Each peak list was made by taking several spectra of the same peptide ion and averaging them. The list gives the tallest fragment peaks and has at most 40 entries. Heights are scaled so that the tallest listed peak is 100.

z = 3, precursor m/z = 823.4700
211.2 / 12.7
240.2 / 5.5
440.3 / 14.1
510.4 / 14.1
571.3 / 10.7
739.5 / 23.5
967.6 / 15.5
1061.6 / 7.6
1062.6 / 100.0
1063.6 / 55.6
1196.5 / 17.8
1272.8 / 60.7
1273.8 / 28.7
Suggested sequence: AVLLGGDILDTQPLPVELAETL(+6)GK, 60%
Fragment matches:
1062.6 y10
1272.8 y12
1063.6 y10 isotope
1273.8 y12 isotope
739.5 b8
1196.5 b12
967.6 b10

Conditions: Sample from Escherichia coli. Fragmentation type: HCD. Fragment tolerance: 0.5 m/z.